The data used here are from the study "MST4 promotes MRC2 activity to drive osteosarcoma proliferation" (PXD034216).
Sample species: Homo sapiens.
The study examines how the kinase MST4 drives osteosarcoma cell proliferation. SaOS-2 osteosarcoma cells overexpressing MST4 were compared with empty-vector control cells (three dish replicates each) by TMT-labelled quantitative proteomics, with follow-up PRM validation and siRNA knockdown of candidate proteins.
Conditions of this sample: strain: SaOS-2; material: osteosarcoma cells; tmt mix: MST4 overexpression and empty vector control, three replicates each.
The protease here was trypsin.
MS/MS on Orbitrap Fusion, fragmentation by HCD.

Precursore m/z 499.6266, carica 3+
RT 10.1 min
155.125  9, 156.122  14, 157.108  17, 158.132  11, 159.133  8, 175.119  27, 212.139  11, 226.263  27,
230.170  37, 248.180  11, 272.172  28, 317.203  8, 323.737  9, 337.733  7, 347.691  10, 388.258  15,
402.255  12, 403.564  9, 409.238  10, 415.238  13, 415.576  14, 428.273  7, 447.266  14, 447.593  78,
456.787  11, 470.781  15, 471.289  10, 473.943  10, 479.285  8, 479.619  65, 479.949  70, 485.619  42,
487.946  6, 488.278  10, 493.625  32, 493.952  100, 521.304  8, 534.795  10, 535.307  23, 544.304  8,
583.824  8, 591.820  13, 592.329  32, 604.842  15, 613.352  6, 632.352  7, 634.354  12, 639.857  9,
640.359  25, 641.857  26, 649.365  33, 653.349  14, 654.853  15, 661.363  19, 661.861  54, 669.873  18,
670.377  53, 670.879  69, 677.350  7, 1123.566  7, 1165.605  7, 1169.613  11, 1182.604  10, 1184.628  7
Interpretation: [TMT6plex]-SK[TMT6plex]EHERPR
Match probability: 99%
Mods: a TMT 6/10/11-plex tag on the N-terminus and a TMT 6/10/11-plex tag on K2
Molecular formula: C58[13C]8H111N19[15N]2O18
Monoisotopic mass: 1495.8625 Da
Precursor error: -3.0 ppm
Matched intensity: 27%
Bonds covered: 7 of 7
Protein: Protein flightless-1 homolog (FLII, Q13045)
Location: 1233-1240
Neutral mass: 1495.858 Da
Residues the ladder does not order: none
Identified fragments:
155.125  9 "?", 156.122  14 "?", 157.108  17 "y_1-H2O", 158.132  11 "?", 159.133  8 "?", 175.119  27 "y_1", 212.139  11 "?", 226.263  27 "?",
230.170  37 "intact tag", 248.180  11 "?", 272.172  28 "y_2", 317.203  8 "b_1", 323.737  9 "?", 337.733  7 "b_2++", 347.691  10 "y_5++", 388.258  15 "?",
402.255  12 "b_3++", 403.564  9 "?", 409.238  10 "?", 415.238  13 "?", 415.576  14 "?", 428.273  7 "y_3", 447.266  14 "?", 447.593  78 "?",
456.787  11 "?", 470.781  15 "b_4++", 471.289  10 "?", 473.943  10 "?", 479.285  8 "?", 479.619  65 "?", 479.949  70 "?", 485.619  42 "?",
487.946  6 "?", 488.278  10 "?", 493.625  32 "prec-H2O+++", 493.952  100 "prec-NH3+++", 521.304  8 "?", 534.795  10 "?", 535.307  23 "b_5++", 544.304  8 "?",
583.824  8 "?", 591.820  13 "?", 592.329  32 "?", 604.842  15 "b_6-NH3++", 613.352  6 "b_6++", 632.352  7 "?", 634.354  12 "?", 639.857  9 "?",
640.359  25 "?", 641.857  26 "?", 649.365  33 "?", 653.349  14 "?", 654.853  15 "?", 661.363  19 "?", 661.861  54 "?", 669.873  18 "?",
670.377  53 "?", 670.879  69 "?", 677.350  7 "y_5-NH3", 1123.566  7 "?", 1165.605  7 "?", 1169.613  11 "?", 1182.604  10 "?", 1184.628  7 "?"